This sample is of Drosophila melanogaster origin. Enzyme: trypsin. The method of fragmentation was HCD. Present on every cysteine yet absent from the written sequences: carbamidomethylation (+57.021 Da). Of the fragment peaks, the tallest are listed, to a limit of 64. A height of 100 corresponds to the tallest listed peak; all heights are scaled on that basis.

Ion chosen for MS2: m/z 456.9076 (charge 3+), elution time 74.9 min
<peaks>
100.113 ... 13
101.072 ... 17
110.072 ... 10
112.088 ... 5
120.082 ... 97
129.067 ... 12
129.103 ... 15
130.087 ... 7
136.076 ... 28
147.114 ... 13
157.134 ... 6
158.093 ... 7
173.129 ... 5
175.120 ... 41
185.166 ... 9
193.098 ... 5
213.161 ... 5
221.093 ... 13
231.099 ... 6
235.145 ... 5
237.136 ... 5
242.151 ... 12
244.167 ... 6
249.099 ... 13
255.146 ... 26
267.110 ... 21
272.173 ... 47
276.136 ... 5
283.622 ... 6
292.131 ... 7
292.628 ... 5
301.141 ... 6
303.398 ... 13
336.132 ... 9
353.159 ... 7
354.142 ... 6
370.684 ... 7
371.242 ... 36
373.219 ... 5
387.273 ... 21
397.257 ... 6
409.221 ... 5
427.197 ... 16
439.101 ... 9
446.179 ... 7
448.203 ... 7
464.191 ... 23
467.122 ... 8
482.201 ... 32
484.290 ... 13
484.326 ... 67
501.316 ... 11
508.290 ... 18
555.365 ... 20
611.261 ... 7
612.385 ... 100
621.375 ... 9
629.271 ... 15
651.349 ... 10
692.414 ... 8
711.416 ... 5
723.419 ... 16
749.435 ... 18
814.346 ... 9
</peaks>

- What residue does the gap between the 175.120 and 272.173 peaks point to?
  The residue mass of proline (P) is 97.053, which matches the gap of 97.053.

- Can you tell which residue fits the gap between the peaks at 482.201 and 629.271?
  The distance between the peaks is 147.070, which fits the residue mass of phenylalanine (F), 147.068.

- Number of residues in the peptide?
  It contains 12 residues.

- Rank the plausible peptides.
  EHSQFQGALVPR, confident

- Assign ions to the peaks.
  101.072 immonium Q, 110.072 immonium H, 112.088 immonium R-NH3, 120.082 immonium F, 129.067 int. GA, 158.093 y1-NH3+, 175.120 y1+, 185.166 int. LV-CO, 213.161 int. LV, 242.151 int. GAL, 249.099 b2-H2O+, 255.146 y2-NH3+, 267.110 b2+, 272.173 y2+, 276.136 int. QF, 336.132 b3-H2O+, 353.159 int. HSQ, 354.142 b3+, 371.242 y3+, 464.191 b4-H2O+, 482.201 b4+, 484.326 y4+, 508.290 y9++, 555.365 y5+, 611.261 b5-H2O+, 612.385 y6+, 629.271 b5+, 723.419 y7-NH3+, 814.346 b7+